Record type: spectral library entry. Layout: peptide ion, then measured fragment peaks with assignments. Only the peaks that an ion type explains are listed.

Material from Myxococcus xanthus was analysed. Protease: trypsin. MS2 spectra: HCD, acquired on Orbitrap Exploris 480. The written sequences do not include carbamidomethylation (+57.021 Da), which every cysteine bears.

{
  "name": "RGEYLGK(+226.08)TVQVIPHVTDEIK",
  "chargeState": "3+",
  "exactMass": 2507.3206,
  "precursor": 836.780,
  "MZ": [260.20,329.18,343.17,389.24,421.22,469.75,506.23,515.76,526.29,550.26,557.28,566.28,605.31,606.81,615.82,619.32,631.34,639.86,670.84,676.34,679.30,679.85,704.38,720.37,729.38,785.92,831.11,841.44,938.49,1030.51,1051.58,1060.56,1103.56,1113.55,1125.08,1131.56,1150.65,1181.61,1230.63,1261.68,1278.71,1358.69,1377.78,1457.75,1478.82,1542.84,1570.84],
  "rel_int": [12,5,3,3,5,34,4,11,6,4,43,18,8,22,8,15,3,3,8,7,8,24,7,5,37,4,6,7,100,13,16,5,3,8,11,10,13,4,17,10,17,9,4,12,3,3,19],
  "label": ["y(2)","int. TVQ","b(3)","y(3)","y(7)^2","y(8)^2","b(4)","b(7)^2","y(9)^2","int. PHVTD","b(8)-H2O^2","b(8)^2","y(5)","b(9)-H2O^2","b(9)^2","b(5)","y(11)-NH3^2","y(11)^2","b(10)-H2O^2","b(6)","int. PHVTDE","b(10)^2","y(6)","b(11)-H2O^2","b(11)^2","b(12)^2","parent-NH3^3","y(7)","y(8)","b(7)","y(9)","b(17)^2","a(8)","b(8)-H2O","b(18)^2","b(8)","y(10)","b(19)^2","b(9)","y(11)-NH3","y(11)","b(10)","y(12)","b(11)","y(13)","a(12)","b(12)"]
}
Probability: 90%